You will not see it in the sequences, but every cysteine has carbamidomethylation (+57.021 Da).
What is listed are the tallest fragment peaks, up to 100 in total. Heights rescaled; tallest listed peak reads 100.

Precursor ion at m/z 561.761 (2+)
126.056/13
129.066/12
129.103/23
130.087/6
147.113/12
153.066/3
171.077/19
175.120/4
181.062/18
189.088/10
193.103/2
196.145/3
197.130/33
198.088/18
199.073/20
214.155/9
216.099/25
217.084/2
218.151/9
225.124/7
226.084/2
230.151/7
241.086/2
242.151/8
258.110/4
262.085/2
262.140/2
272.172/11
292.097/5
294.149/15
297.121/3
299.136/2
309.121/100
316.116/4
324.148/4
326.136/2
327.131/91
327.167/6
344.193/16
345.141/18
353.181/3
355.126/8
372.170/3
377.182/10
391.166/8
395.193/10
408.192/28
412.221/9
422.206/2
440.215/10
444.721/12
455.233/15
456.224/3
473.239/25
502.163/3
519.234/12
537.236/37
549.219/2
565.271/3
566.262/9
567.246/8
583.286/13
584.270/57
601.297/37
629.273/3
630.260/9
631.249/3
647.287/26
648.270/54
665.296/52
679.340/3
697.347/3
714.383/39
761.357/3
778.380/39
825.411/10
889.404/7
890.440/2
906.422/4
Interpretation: ESQIQENM[Oxidation]K
ID confidence: firm
Chemical formula: C44H75N13O19S
Share of listed intensity explained: 59%
Protein: Probable voltage-gated potassium channel subunit beta (KAB1, O23016)
Residues: 289-297
Taxon: Arabidopsis thaliana
Neutral mass: 1121.507 Da
Annotation: y1-H2O at 129.10; y1-NH3 at 130.09; y1 at 147.11; a2 at 189.09; SQ-H2O internal at 198.09; b2-H2O at 199.07; QI-CO internal at 214.16; SQ internal at 216.10; b2 at 217.08; y2-CH4SO at 230.15; QI internal at 242.15; QE internal at 258.11; NM[Oxidation] internal at 262.09; y2 at 294.15; y5-H2O²⁺ at 324.15; b3-H2O at 327.13; y3-CH4SO at 344.19; b3 at 345.14; y3-NH3 at 391.17; y3 at 408.19; b4-H2O at 440.22; y7-H2O²⁺ at 444.72; y4-CH4SO at 473.24; y4 at 537.24; y5-CH4SO at 601.30; y5-H2O at 647.29; y5-NH3 at 648.27; y5 at 665.30; y6-CH4SO at 714.38; y6-NH3 at 761.36; y6 at 778.38; y7-NH3 at 889.40

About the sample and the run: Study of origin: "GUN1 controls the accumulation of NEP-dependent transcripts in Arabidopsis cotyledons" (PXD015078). The sample was sourced from Arabidopsis thaliana. The protease here was trypsin. Acquisition was done on Q Exactive.